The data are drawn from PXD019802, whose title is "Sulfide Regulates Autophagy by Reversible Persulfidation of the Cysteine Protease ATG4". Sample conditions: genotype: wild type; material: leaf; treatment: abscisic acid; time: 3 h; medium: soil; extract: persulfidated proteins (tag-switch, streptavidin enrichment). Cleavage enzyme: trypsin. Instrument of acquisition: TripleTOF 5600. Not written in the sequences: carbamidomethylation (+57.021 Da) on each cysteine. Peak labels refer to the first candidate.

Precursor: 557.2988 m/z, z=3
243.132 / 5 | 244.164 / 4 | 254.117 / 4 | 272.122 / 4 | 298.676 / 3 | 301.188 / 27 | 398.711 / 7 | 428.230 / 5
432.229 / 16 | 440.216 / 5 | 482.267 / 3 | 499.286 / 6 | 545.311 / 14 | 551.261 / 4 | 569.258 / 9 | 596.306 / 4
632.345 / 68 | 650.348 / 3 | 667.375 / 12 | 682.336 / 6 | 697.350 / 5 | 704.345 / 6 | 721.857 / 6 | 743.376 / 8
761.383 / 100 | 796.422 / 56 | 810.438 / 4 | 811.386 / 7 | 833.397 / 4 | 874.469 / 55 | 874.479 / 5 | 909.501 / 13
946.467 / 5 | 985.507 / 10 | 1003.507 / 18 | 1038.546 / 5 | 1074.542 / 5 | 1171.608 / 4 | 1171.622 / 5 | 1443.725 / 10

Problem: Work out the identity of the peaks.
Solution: y2 +PK 244.164, y3 +G 301.188, y4 +M 432.229, y5 +L 545.311, y6 +S 632.345, y7 +E 761.383, y8 +L 874.469, y9 +E 1003.507, y10 +A 1074.542, y11 +P 1171.608, y14++ +PSS 721.857, b5 499.286, b6++ +P 298.676, b7 +A 667.375, b8 +E 796.422, b8++ 398.711, b9 +L 909.501, b10 +E 1038.546, y7-H2O 743.376, y9-H2O 985.507, b5-NH3 482.267, b7-NH3 650.348, internal EL 243.132, internal PSS 272.122, internal PSSPA 440.216, internal PSSPAE 569.258

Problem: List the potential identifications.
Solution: VKPSSPAELESLMGPK
Conf.: very high

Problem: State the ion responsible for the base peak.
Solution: m/z 761.383 corresponds to y7, i.e. the last 7 residues (ESLMGPK), charge 1+.